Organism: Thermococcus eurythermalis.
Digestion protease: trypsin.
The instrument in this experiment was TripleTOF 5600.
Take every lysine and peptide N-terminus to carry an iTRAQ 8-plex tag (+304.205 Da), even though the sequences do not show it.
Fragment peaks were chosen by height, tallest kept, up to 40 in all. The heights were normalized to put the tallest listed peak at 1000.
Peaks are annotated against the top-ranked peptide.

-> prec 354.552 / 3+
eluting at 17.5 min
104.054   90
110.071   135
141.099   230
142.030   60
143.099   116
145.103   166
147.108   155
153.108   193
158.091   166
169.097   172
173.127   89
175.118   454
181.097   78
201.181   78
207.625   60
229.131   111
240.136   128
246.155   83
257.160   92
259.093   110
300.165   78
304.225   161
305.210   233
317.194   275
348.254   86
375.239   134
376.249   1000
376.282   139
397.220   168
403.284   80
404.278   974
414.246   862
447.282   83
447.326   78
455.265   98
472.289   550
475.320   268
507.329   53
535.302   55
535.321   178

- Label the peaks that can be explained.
  175.12 is y1; 246.16 is y2; 317.19 is y3; 414.25 is y4; 207.63 is y4++; 404.28 is b1; 535.32 is b2; 158.09 is y1-NH3; 229.13 is y2-NH3; 300.17 is y3-NH3; 397.22 is y4-NH3; 376.28 is a1; 507.33 is a2; 169.10 is int PA; 240.14 is int PAA; 104.05 is imm. M; 305.21 is intact tag

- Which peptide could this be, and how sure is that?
  VMIPAAR
Match probability: 99%
Competing matches: none found

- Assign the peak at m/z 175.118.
  You are looking at y1 at m/z 175.118, which corresponds to the last residue (R), charge 1+.

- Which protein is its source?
  Monovalent cation/H+ antiporter subunit D (TEU_01985, A0A097QRU6), residues 506 to 512.